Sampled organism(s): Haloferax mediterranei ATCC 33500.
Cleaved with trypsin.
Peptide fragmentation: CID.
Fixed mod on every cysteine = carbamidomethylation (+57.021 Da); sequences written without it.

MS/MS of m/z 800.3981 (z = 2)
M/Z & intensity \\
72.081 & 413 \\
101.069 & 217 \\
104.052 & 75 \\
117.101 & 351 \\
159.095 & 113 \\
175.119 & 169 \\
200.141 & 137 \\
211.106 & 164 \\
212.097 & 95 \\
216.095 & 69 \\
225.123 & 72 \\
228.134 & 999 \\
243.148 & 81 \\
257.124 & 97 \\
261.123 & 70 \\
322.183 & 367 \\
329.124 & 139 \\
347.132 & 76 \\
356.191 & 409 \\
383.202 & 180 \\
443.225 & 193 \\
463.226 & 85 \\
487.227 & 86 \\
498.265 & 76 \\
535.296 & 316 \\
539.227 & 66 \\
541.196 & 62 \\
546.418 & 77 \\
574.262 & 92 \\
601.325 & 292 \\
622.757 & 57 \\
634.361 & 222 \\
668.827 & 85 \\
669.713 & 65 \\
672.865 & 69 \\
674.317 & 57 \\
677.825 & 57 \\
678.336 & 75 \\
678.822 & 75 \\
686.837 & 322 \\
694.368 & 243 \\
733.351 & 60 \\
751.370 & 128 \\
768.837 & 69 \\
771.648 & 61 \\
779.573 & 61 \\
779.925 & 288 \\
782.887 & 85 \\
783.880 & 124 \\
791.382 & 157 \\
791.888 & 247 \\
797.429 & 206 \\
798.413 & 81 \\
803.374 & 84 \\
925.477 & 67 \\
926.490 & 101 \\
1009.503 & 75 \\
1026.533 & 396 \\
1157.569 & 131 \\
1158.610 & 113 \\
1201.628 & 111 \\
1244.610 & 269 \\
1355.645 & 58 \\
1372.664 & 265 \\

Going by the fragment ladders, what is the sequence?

The neutral mass of the precursor (m/z 800.3981, 2+) is 1598.782 Da.

Stepping through the y ions from the C-terminus, beginning from water plus a proton (19.018):
y1 175.119: +156.101 = R
y2 322.183: +147.064 = F
y4 535.296: +213.113 = tentatively G + R, or N + V, order unknown
y5 634.361: +99.065 = V
y6 797.429: +163.068 = Y
y7 925.477: +128.048 = Q
y8 1026.533: +101.056 = T
y9 1157.569: +131.036 = M
y10 1244.610: +87.041 = S
y11 1372.664: +128.054 = Q
The gap from the last y ion to the whole peptide (MH+) is 227.12, which corresponds to tentatively A + R, or L/I + N, or Q + V, order unknown

b ions in order from the N-terminus, measured from a proton (1.007):
b2 228.134: +227.127 = tentatively A + R, or L/I + N, or Q + V, order unknown
b3 356.191: +128.057 = Q
b4 443.225: +87.034 = S
b5 574.262: +131.037 = M
b7 803.374: +229.112 = tentatively Q + T, order unknown

From these steps alone: <gap 227.127>QSMTQYV<gap 213.113>FR.

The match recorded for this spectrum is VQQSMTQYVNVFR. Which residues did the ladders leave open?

Gap 227.127 -> VQ (227.127)
Gap 213.113 -> NV (213.111)
Total: 1598.788 Da calculated, 1598.782 Da from the precursor.

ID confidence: 99%
Peak annotations: 72.081 is Imm-V, 101.069 is Imm-Q, 104.052 is Imm-M, 175.119 is y1, 200.141 is a2, 211.106 is b2-NH3, 216.095 is internal-QS, 228.134 is b2, 257.124 is internal-QQ, 322.183 is y2, 356.191 is b3, 443.225 is b4, 535.296 is y4, 574.262 is b5, 634.361 is y5, 677.825 is y11-H2O^2, 686.837 is y11^2, 791.382 is precursor-H2O^2, 791.888 is precursor-NH3^2, 797.429 is y6, 803.374 is b7, 925.477 is y7, 1009.503 is y8-NH3, 1026.533 is y8, 1157.569 is y9, 1244.610 is y10, 1355.645 is y11-NH3, 1372.664 is y11